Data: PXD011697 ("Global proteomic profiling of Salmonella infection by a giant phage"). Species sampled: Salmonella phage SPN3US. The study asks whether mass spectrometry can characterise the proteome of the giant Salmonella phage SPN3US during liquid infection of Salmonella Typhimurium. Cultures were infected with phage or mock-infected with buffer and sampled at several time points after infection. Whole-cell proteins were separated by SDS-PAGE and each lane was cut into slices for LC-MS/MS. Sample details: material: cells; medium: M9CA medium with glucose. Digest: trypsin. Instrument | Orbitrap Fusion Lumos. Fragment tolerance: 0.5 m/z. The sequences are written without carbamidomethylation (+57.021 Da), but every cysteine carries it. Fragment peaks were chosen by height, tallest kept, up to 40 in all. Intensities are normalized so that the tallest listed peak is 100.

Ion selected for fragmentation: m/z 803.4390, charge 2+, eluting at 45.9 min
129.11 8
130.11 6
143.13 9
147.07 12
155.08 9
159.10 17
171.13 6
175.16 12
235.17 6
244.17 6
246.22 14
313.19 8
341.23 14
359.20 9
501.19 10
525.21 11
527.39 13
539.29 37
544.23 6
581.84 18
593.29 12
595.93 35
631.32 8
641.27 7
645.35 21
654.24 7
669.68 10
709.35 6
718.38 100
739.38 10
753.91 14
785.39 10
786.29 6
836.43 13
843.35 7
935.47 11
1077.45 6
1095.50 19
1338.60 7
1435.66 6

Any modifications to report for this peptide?
No reportable modification.

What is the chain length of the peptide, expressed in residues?
Number of residues: 14.

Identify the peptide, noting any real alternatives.
VAPGWCVSRPHLVK (99%)

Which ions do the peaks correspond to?
y1-H2O: 129.11
a2: 143.13
y1: 147.07
W immonium: 159.10
b2: 171.13
y2: 246.22
y3-H2O: 341.23
y3: 359.20
y9-H2O++: 539.29
y5: 593.29
y10++: 641.27
b6-NH3: 654.24
y11++: 669.68
y12-H2O++: 709.35
y12++: 718.38
y13++: 753.91
y7: 836.43
y8: 935.47
y9-H2O: 1077.45
y9: 1095.50
y11: 1338.60
y12: 1435.66

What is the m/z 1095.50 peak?
Assignment for m/z 1095.50: y9, i.e. the last 9 residues (CVSRPHLVK), charge 1+.

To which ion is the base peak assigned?
Ion y12++ is the peak at m/z 718.38: the last 12 residues (PGWCVSRPHLVK), charge 2+.

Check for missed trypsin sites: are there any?
Count: 0.

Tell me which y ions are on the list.
y1, y2, y3, y5, y7, y8, y9, y10, y11, y12 and y13.